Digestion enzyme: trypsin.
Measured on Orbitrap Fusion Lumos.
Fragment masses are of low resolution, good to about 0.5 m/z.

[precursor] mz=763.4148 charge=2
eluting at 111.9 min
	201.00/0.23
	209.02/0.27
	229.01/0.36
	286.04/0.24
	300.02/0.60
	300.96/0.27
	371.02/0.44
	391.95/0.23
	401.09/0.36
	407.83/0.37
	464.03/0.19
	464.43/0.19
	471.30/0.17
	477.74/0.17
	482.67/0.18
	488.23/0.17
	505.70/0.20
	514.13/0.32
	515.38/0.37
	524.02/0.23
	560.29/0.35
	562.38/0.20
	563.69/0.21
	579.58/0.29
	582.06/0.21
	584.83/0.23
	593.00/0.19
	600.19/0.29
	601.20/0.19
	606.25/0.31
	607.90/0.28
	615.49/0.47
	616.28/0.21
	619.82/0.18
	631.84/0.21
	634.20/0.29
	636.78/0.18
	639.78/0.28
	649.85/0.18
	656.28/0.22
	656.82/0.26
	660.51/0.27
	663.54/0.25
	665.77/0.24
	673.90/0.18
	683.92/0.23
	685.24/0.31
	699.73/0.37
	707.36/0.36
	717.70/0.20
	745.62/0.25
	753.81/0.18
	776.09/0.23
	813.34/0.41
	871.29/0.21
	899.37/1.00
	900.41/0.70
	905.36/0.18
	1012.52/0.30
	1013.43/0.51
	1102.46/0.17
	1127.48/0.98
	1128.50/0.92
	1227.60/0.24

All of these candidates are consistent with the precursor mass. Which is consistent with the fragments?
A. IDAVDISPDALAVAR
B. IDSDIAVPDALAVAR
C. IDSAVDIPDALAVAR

IDAVDISPDALAVAR, listed as A. For the b and y ions, the match counts are 9 for A, 6 for B and 6 for C.

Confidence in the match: confident
Ion assignments:
201.00,a2
229.01,b2
300.02,b3
514.13,b5
600.19,y6
707.36,y14²⁺
899.37,y9
900.41,y9 M+1
1012.52,y10
1127.48,y11